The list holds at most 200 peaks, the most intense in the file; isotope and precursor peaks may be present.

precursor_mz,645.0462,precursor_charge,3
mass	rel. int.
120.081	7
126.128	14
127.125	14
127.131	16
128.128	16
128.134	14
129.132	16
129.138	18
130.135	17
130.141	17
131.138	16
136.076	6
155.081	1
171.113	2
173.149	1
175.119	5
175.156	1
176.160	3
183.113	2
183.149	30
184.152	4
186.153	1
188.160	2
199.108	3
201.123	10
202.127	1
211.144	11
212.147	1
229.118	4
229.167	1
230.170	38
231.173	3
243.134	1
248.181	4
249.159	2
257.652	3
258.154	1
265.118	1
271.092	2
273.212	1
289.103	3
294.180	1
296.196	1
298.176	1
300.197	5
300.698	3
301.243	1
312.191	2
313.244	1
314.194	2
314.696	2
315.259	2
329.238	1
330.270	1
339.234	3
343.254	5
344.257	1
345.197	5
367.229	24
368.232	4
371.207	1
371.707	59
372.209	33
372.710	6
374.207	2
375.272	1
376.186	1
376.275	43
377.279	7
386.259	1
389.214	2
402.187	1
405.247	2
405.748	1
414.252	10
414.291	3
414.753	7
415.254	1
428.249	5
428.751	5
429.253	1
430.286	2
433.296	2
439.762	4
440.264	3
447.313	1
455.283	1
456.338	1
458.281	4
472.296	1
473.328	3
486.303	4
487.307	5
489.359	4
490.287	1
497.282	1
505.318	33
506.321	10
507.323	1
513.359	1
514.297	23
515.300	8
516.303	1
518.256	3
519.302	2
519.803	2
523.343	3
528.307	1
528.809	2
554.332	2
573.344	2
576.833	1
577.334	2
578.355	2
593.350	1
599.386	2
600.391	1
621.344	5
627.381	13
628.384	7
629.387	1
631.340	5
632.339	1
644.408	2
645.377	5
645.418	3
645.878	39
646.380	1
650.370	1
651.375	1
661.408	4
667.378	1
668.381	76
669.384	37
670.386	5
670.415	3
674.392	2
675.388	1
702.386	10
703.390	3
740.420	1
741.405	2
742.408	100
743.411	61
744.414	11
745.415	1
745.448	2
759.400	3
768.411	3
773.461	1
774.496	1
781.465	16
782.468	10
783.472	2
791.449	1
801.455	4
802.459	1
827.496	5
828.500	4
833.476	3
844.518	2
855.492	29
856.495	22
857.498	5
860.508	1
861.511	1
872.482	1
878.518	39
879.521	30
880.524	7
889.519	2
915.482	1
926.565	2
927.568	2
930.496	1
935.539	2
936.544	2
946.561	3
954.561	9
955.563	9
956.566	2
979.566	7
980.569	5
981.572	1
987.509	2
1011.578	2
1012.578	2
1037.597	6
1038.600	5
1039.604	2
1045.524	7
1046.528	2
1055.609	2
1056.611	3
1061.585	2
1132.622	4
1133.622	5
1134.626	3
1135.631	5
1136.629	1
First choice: (tmt)-HFIDIVTPIYEK(tmt)
Confidence: high, 99%
Lower-ranked matches: none close
Modified residues: a TMT 6/10/11-plex tag on the N-terminus and a TMT 6/10/11-plex tag on K12; Formula: C87[13C]8H147N17[15N]2O23; Calculated monoisotopic mass: 1932.1126 Da; Precursor mass error: +2.1 ppm; Protein: Cytochrome P450 6a22 (Cyp6a22, Q9V769); Position in protein: 51-62; Precursor neutral mass: 1932.117 Da; Order not fixed by the main ion series: none
Labelled peaks:
| m/z | ion |
|---|---|
| 376.275 | y(1) |
| 505.318 | y(2) |
| 668.381 | y(3) |
| 781.465 | y(4) |
| 878.518 | y(5) |
| 439.762 | y(5)++ |
| 979.566 | y(6) |
| 490.287 | y(6)++ |
| 367.229 | b(1) |
| 514.297 | b(2) |
| 257.652 | b(2)++ |
| 627.381 | b(3) |
| 314.194 | b(3)++ |
| 742.408 | b(4) |
| 371.707 | b(4)++ |
| 855.492 | b(5) |
| 428.249 | b(5)++ |
| 954.561 | b(6) |
| 1055.609 | b(7) |
| 528.307 | b(7)++ |
| 576.833 | b(8)++ |
| 487.307 | y(2)-H2O |
| 650.370 | y(3)-H2O |
| 860.508 | y(5)-H2O |
| 936.544 | b(6)-H2O |
| 1037.597 | b(7)-H2O |
| 519.302 | b(7)-H2O++ |
| 339.234 | a(1) |
| 486.303 | a(2) |
| 599.386 | a(3) |
| 827.496 | a(5) |
| 926.565 | a(6) |
| 171.113 | internal TP-CO |
| 183.113 | internal VT-H2O |
| 183.149 | internal PI-CO |
| 199.108 | internal TP |
| 201.123 | internal VT |
| 211.144 | internal PI |
| 229.118 | internal ID |
| 294.180 | internal TPI-H2O |
| 298.176 | internal VTP |
| 312.191 | internal TPI |
| 374.207 | internal PIY |
| 376.186 | internal FID |
| 120.081 | Imm-F |
| 136.076 | Imm-Y |
| 230.170 | tag ion |
| 126.128 | tag reporter |
| 127.125 | tag reporter |
| 127.131 | tag reporter |
| 128.128 | tag reporter |
| 128.134 | tag reporter |
| 129.132 | tag reporter |
| 129.138 | tag reporter |
| 130.135 | tag reporter |
| 130.141 | tag reporter |
| 131.138 | tag reporter |
| 184.152 | internal PI-CO M+1 |
| 202.127 | internal VT M+1 |
| 212.147 | internal PI M+1 |
| 231.173 | tag ion M+1 |
| 258.154 | b(2)++ M+1 |
| 368.232 | b(1) M+1 |
| 372.209 | b(4)++ M+1 |
| 372.710 | b(4)++ M+2 |
| 377.279 | y(1) M+1 |
| 428.751 | b(5)++ M+1 |
| 429.253 | b(5)++ M+2 |
| 440.264 | y(5)++ M+1 |
| 506.321 | y(2) M+1 |
| 507.323 | y(2) M+2 |
| 515.300 | b(2) M+1 |
| 516.303 | b(2) M+2 |
| 519.803 | b(7)-H2O++ M+1 |
| 577.334 | b(8)++ M+1 |
| 600.391 | a(3) M+1 |
| 628.384 | b(3) M+1 |
| 629.387 | b(3) M+2 |
| 669.384 | y(3) M+1 |
| 670.386 | y(3) M+2 |
| 743.411 | b(4) M+1 |
| 744.414 | b(4) M+2 |
| 745.415 | b(4) M+3 |
| 782.468 | y(4) M+1 |
| 783.472 | y(4) M+2 |
| 828.500 | a(5) M+1 |
| 856.495 | b(5) M+1 |
| 857.498 | b(5) M+2 |
| 861.511 | y(5)-H2O M+1 |
| 879.521 | y(5) M+1 |
| 880.524 | y(5) M+2 |
| 927.568 | a(6) M+1 |
| 955.563 | b(6) M+1 |
| 956.566 | b(6) M+2 |
| 980.569 | y(6) M+1 |
| 981.572 | y(6) M+2 |
| 1038.600 | b(7)-H2O M+1 |
| 1039.604 | b(7)-H2O M+2 |
| 1056.611 | b(7) M+1 |

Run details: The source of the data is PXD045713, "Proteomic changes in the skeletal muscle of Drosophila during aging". The analysed material came from Drosophila melanogaster. Experimental condition: run type: fraction series; strain: w1118; material: thorax (skeletal muscle), male; mixed conditions: age 1 week and 8 weeks; fraction: 6. The digest was prepared with trypsin. Fragmentation was carried out by HCD, with Orbitrap Fusion as the instrument.